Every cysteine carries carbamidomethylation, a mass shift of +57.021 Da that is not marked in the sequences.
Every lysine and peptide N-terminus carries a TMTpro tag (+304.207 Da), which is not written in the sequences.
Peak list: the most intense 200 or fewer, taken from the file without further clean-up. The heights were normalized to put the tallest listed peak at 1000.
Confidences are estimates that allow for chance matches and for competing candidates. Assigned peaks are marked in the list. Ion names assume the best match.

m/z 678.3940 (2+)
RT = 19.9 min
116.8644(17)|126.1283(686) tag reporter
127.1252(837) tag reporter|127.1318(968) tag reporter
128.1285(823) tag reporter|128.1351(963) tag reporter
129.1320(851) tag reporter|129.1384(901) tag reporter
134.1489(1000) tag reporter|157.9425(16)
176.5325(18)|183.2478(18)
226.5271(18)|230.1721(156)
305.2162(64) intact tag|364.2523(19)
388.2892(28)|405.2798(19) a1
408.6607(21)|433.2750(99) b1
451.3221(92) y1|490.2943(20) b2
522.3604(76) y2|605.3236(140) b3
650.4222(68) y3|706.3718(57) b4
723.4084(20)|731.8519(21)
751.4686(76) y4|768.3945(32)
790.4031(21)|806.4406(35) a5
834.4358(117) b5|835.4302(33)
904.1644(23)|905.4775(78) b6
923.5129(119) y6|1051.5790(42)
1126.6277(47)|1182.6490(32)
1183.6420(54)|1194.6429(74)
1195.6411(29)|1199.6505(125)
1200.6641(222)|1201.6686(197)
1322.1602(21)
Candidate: QGDTQAK, probability 99%
Monoisotopic mass: 1354.7702 Da; Mass error: +2.4 ppm; Explained intensity: 86%; Cleavages seen: 6 of 6; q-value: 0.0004; Observed mass: 1354.773 Da; Residues whose order the peaks leave open: none

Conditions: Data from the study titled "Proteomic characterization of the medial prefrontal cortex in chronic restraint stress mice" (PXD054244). This one is from Mus musculus. Sample details: material: medial prefrontal cortex. Digested with trypsin. Recorded on Orbitrap Fusion Lumos.